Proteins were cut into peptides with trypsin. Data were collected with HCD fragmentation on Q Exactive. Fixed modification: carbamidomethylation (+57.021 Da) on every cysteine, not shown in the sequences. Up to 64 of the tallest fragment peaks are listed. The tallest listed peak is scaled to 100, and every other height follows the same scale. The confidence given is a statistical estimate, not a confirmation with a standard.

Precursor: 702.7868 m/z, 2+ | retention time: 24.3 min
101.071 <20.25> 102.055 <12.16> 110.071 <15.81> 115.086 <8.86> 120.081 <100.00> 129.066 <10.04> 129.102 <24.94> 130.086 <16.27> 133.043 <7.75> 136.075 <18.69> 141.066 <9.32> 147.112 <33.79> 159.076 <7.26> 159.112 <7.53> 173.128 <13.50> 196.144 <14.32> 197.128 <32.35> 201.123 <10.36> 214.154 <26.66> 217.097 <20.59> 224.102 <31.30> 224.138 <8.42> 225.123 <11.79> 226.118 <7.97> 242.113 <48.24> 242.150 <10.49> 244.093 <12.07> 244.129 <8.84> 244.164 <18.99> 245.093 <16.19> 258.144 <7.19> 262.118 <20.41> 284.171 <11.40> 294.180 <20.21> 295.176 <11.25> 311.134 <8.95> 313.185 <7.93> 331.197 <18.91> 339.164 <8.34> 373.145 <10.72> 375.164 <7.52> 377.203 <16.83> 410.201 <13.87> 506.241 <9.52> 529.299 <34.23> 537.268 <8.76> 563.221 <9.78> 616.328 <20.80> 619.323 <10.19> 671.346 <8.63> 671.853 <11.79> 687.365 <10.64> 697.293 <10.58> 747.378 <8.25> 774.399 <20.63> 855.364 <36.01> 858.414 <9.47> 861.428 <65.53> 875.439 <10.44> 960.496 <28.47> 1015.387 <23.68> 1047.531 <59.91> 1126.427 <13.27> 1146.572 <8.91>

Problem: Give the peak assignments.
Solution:
147.112	y1
294.180	y2
537.268	y4
697.293	y5
855.364	y7
1015.387	y8
262.118	b2
129.102	y1-H2O
130.086	y1-NH3
1126.427	y9-NH3
563.221	y9-H2O^2+
245.093	b2-NH3
101.071	immonium Q
102.055	immonium E
120.081	immonium F
133.043	immonium C(cam)

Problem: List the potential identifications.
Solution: FNQCGTCNEFK
Confidence: 99%

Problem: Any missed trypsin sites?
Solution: There are none.

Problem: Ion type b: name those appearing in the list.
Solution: b2.

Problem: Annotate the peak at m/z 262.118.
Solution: m/z 262.118 is identified as b2, representing the first 2 residues (FN), charge 1+.

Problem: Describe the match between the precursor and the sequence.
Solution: The calculated value is m/z 702.7872, and the resulting error is -0.6 ppm.